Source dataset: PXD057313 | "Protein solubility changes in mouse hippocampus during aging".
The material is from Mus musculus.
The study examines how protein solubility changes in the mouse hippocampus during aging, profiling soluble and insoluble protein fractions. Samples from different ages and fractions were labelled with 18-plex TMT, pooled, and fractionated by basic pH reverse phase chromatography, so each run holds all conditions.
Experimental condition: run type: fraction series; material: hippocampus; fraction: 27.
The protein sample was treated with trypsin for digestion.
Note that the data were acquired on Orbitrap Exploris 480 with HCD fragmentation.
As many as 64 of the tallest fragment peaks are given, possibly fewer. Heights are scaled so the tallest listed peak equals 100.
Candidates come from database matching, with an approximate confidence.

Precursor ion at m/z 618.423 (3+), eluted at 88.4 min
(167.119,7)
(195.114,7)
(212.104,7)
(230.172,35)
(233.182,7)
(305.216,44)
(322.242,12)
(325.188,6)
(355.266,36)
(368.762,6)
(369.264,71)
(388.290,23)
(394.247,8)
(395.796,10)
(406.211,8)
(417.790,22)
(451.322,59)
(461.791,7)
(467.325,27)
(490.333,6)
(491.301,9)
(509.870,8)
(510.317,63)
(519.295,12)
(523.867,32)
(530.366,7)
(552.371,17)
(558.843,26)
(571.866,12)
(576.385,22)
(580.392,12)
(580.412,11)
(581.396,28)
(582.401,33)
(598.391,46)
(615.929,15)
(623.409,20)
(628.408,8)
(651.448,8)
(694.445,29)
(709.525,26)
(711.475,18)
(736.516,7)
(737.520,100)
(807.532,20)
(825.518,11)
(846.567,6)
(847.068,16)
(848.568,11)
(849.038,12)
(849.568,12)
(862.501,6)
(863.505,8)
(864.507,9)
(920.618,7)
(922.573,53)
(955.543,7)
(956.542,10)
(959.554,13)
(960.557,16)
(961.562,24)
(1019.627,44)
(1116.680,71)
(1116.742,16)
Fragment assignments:
305.216  whole tag
369.264  b(1)^2+
417.790  b(2)^2+
451.322  y(1)
467.325  b(3)^2+
523.867  b(4)^2+
552.371  y(2)
580.412  b(5)^2+
615.929  b(6)^2+
623.409  y(3)
651.448  b(7)^2+
694.445  y(4)
709.525  a(1)
737.520  b(1)
807.532  y(5)
920.618  y(6)
1116.742  y(8)
Top hit: (+304.21)-K(+304.21)PVIIAATK(+304.21) - near certain
Monoisotopic mass: 1852.2331 Da
Share of listed intensity explained: 39%
Backbone bonds with an ion: 8 of 8
From protein: Rho GTPase-activating protein 5 (Arhgap5, P97393)
Species: Mus musculus
Residues the ladder does not order: none